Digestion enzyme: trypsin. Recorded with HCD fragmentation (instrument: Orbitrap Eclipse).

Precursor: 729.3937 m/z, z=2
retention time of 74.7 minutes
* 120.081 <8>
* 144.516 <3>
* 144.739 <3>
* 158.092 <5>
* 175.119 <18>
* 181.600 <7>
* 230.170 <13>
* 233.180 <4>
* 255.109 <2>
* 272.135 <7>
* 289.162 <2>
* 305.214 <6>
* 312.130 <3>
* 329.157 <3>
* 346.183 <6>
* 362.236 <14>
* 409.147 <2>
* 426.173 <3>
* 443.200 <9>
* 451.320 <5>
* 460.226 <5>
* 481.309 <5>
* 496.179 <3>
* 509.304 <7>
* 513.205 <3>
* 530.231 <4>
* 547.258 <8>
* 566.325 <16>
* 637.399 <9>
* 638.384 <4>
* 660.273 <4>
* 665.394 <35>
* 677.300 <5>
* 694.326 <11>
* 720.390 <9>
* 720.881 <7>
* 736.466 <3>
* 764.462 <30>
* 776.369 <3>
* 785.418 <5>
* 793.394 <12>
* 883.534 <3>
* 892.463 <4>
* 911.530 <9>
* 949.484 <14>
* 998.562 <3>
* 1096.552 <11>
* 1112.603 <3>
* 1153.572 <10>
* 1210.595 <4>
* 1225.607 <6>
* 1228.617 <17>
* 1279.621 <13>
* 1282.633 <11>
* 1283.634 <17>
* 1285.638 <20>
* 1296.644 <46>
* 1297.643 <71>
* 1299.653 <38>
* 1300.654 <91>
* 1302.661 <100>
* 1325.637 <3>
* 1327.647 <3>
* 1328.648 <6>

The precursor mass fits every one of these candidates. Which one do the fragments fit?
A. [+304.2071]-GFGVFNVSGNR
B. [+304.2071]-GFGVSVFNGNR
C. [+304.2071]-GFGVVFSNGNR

C; [+304.2071]-GFGVVFSNGNR. Counting the matched b and y ions gives 13 for A, 15 for B and 18 for C.

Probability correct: 99%
Fragment ions: F immonium = 120.081, y1-NH3+ = 158.092, y1+ = 175.119, y2-NH3+ = 272.135, y2+ = 289.162, tag ion = 305.214, y3-NH3+ = 329.157, y3+ = 346.183, b1+ = 362.236, y4-NH3+ = 443.200, y4+ = 460.226, a2+ = 481.309, b2+ = 509.304, y5-NH3+ = 530.231, y5+ = 547.258, b3+ = 566.325, a4+ = 637.399, b4+ = 665.394, y6-NH3+ = 677.300, y6+ = 694.326, parent-H2O++ = 720.390, parent-NH3++ = 720.881, a5+ = 736.466, b5+ = 764.462, y7-NH3+ = 776.369, y7+ = 793.394, a6+ = 883.534, y8+ = 892.463, b6+ = 911.530, y9+ = 949.484, b7+ = 998.562, y10+ = 1096.552, b8+ = 1112.603